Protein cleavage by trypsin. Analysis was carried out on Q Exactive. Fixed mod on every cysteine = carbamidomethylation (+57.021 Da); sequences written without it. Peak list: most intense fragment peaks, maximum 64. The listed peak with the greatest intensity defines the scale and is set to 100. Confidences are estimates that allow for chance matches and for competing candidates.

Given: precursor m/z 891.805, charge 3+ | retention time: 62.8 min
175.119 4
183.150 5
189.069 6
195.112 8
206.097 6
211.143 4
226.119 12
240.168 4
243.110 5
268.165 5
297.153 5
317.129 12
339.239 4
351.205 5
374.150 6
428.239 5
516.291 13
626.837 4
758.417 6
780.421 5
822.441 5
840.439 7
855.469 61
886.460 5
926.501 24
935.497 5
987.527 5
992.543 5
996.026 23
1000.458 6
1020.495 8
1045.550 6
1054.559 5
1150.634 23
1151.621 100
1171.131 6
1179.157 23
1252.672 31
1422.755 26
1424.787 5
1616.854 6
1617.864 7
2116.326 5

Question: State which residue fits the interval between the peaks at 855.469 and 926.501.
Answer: That is a gap of 71.032, so it matches alanine (A) (residue mass 71.037).

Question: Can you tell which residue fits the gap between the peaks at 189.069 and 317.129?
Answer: The residue mass of glutamine (Q) is 128.059, which matches the gap of 128.060.

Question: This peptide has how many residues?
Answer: The peptide has 25 residues.

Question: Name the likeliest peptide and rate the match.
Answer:
* MGQGPLVFNLGHGITPQAPIENVQR [0.99]

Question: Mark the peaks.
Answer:
y1: 175.12
internal PL-CO: 183.15
b2: 189.07
internal PL: 211.14
internal PQ: 226.12
internal GQG: 243.11
internal GPL: 268.17
b3: 317.13
b4: 374.15
y7(2+): 428.24
y4: 516.29
y11(2+): 626.84
y6: 758.42
y14(2+): 780.42
y7: 855.47
y8: 926.50
y18-NH3(2+): 987.53
y18(2+): 996.03
y19(2+): 1045.55
y9: 1054.56
y21(2+): 1150.63
y10: 1151.62
y22(2+): 1179.16
y11: 1252.67
y15: 1616.85
y15 13C: 1617.86